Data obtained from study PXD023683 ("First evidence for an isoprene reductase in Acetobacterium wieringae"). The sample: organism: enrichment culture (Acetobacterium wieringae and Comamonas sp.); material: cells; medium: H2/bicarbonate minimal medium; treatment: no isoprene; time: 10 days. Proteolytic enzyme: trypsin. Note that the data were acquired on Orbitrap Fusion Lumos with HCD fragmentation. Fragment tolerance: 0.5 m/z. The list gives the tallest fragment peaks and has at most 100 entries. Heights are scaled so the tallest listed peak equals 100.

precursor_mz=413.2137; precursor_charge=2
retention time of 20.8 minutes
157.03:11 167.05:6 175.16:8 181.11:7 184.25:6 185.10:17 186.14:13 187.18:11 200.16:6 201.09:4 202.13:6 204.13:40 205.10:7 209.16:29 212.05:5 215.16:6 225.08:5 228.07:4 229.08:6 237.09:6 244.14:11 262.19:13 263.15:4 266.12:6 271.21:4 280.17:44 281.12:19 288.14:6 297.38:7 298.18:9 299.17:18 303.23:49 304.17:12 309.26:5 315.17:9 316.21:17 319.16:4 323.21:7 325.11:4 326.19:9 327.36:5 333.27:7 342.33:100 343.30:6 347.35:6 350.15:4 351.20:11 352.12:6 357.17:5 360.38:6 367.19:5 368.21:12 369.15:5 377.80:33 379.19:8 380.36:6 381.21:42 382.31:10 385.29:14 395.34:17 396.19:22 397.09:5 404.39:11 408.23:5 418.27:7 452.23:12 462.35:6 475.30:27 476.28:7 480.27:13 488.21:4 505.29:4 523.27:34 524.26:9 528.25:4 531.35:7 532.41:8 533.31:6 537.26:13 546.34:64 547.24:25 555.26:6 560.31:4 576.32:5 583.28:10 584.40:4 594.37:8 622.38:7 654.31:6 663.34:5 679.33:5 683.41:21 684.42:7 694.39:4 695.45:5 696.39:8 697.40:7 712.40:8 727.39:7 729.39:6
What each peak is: 204.13 = y2+ +GK | 303.23 = y3+ +V | 418.27 = y4+ +D | 475.30 = y5+ +G | 546.34 = y6+ +A | 683.41 = y7+ +H | 342.33 = y7++ | 377.80 = y8++ +A | 280.17 = b3+ +AAH | 351.20 = b4+ +A | 408.23 = b5+ +G | 523.27 = b6+ +D | 622.38 = b7+ +V | 679.33 = b8+ +G | 262.19 = b3-H2O+ | 505.29 = b6-H2O+ | 594.37 = a7+ | 404.39 = prec-H2O++ | 476.28 = y5+ isotope | 524.26 = b6+ isotope | 547.24 = y6+ isotope | 684.42 = y7+ isotope
Peptide call: AAHAGDVGK
Probability correct: 0.99
Modified residues: none
Elemental formula: C34H56N12O12
Calculated monoisotopic mass: 824.4141 Da
Cleavages seen: 8 of 8
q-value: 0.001
Neutral mass: 824.413 Da
Residues the ladder does not order: none